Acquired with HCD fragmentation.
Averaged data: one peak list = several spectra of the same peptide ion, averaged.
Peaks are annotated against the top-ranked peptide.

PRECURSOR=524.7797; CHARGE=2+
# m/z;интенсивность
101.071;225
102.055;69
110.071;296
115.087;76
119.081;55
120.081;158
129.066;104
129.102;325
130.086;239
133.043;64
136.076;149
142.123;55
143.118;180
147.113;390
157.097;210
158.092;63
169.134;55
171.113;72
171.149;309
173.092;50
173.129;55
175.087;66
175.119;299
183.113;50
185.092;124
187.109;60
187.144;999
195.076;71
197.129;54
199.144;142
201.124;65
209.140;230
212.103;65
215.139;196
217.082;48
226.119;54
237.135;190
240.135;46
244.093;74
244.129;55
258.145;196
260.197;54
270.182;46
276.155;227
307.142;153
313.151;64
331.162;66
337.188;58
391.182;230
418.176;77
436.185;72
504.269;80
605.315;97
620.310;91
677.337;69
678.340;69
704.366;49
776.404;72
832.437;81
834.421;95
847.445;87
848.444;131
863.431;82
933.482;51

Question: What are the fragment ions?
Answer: 101.071 (imm. Q) | 102.055 (imm. E) | 129.102 (y1-H2O) | 130.086 (y1-NH3) | 147.113 (y1) | 187.144 (a2) | 197.129 (b2-H2O) | 215.139 (b2) | 258.145 (y2-H2O) | 276.155 (y2) | 313.151 (int. TQT-H2O) | 331.162 (int. TQT) | 391.182 (y3) | 504.269 (y4) | 605.315 (y5) | 834.421 (y7)

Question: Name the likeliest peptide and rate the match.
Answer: TLTQTLN[Deamidated]EK, confident, 99%

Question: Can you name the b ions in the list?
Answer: b2.

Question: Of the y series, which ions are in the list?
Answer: y1, y2, y3, y4, y5 and y7.